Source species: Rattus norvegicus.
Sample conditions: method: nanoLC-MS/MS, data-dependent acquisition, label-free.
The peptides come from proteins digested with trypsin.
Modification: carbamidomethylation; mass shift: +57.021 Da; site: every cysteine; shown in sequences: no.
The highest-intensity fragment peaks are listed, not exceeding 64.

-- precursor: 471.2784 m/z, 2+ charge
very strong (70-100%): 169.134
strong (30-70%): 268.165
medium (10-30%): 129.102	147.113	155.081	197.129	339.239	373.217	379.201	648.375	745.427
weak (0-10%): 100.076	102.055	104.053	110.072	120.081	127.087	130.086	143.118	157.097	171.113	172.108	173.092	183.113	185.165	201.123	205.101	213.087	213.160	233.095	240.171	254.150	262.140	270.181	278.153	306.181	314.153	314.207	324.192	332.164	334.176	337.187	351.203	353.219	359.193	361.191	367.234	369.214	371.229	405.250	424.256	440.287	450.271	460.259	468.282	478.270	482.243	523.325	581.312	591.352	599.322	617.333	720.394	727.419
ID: PVPGLVTMK
Confidence: high
Modifications: none
Molecular formula: C43H76N10O11S
Matched intensity: 83%
Bond coverage: 7 of 8
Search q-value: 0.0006
Observed mass: 940.542 Da
Peak identities: y1 = 147.11, y2 = 278.15, y3 = 379.20, y4 = 478.27, y5 = 591.35, y6 = 648.38, y7 = 745.43, y7^2 = 373.22, b2 = 197.13, b4 = 351.20, y1-H2O = 129.10, y1-NH3 = 130.09, y3-H2O = 361.19, y4-H2O = 460.26, y7-H2O = 727.42, a2 = 169.13, int(PG-CO) = 127.09, int(GL-CO) = 143.12, int(PG) = 155.08, int(GL) = 171.11, int(VT-H2O) = 183.11, int(LV-CO) = 185.17, int(VT) = 201.12, int(TM-CO) = 205.10, int(LV) = 213.16, int(TM) = 233.10, int(VPG) = 254.15, int(PGL) = 268.17, int(GLV) = 270.18, int(VTM-H2O) = 314.15, int(LVT) = 314.21, int(VTM) = 332.16, int(VPGL) = 367.23, int(GLVT) = 371.23, int(PGLVT) = 468.28, int(PGLVTM) = 599.32, M immonium = 104.05